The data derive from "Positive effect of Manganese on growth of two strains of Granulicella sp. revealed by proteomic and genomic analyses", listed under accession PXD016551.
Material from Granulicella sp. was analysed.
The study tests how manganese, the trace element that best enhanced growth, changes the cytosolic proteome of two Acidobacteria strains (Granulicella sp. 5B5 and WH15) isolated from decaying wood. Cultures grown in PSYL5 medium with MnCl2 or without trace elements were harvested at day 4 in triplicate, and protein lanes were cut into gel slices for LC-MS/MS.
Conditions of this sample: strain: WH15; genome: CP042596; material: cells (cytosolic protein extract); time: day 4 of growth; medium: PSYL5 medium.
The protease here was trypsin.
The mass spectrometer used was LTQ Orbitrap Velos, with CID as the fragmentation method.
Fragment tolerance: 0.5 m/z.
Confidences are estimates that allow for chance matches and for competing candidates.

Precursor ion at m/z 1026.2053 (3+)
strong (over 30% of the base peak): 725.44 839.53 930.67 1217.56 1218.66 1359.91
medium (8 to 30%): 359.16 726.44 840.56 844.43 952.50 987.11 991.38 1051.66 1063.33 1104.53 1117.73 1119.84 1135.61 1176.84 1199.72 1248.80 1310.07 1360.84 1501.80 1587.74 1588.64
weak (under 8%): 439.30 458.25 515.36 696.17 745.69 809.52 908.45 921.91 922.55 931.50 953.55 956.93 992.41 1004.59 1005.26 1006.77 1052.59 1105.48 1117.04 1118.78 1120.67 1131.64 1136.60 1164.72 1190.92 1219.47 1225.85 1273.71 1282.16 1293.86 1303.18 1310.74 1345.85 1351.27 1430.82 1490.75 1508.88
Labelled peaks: y3 +PSR (359.16) | y4 +V (458.25) | y5 +G (515.36) | y7 +PL (725.44) | y8 +N (839.53) | y9 +L (952.50) | y10 +V (1051.66) | y11 +I (1164.72) | y12 +E (1293.86) | y14 2+ +PV (745.69) | y18 2+ (930.67) | y19 2+ +L (987.11) | y21 2+ +PY (1117.04) | y22 2+ +M(+15.99) (1190.92) | b7 (844.43) | b9 +PY (1104.53) | b10 +L (1217.56) | b14 (1587.74) | b17 2+ +PVE (956.93) | b19 2+ +IV (1063.33) | b20 2+ +L (1119.84) | b21 2+ +N (1176.84) | b24 2+ +PLG (1310.07) | b25 2+ +V (1359.91) | b18-H2O 2+ (1004.59) | y7 isotope (726.44) | y8 isotope (840.56) | y9 isotope (953.55) | y10 isotope (1052.59) | b9 isotope (1105.48) | b10 isotope (1218.66) | b14 isotope (1588.64)
Hits:
1) ILPEEDM(+15.99)PYLPDGTPVEIVLNPLGVPSR (confidence 99%)
Formula: C139H222N32O44S
Theoretical neutral mass: 3075.5838 Da
Error: +3.3 ppm
Backbone bonds with an ion: 14 of 27
Neutral mass: 3075.594 Da
Order not shown by the fragments: I1-D6, P8-Y9, P11-T14, P15-V16, P22-L23, P26-R28